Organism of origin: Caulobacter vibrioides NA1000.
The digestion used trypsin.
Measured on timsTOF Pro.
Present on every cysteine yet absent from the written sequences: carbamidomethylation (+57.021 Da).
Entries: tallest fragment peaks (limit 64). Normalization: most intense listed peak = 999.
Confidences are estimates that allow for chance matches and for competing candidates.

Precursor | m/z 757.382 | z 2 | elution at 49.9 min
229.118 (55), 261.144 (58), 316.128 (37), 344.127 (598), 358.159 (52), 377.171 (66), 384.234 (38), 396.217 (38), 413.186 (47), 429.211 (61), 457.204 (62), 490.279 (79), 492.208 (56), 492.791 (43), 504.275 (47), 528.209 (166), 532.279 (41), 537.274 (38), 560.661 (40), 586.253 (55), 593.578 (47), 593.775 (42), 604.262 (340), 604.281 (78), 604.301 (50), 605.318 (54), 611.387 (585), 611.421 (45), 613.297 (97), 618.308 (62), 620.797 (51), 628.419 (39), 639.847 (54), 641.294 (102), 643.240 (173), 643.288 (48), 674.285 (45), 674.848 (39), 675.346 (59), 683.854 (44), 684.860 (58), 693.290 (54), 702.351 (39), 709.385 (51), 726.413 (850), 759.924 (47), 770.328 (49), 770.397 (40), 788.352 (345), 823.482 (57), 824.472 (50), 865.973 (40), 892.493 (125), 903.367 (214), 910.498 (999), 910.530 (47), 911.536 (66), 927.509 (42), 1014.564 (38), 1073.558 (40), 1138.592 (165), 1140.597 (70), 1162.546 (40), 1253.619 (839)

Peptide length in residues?
Length: 13 residues.

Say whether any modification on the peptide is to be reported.
None.

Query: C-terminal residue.
That is glutamate (E).

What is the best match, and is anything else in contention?
RLDLLDPSPMDIE
How sure: 0.99

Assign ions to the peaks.
mz,ion
261.14,y2
604.26,y5
788.35,y7
903.37,y8
611.39,b5
726.41,b6
910.50,b8
504.28,b9 2+
1138.59,b10
1253.62,b11
683.85,b12 2+
358.16,y3-H2O
586.25,y5-H2O
709.39,b6-NH3
892.49,b8-H2O
618.31,b11-H2O 2+
674.85,b12-H2O 2+
675.35,b12-NH3 2+
229.12,internal LD
344.13,internal PMD
413.19,internal PSPM
528.21,internal PSPMD
641.29,internal PSPMDI

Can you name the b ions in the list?
b5, b6, b8, b9, b10, b11 and b12.

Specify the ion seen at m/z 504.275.
The signal at m/z 504.275 corresponds to b9 2+, namely the first 9 residues (RLDLLDPSP), charge 2+.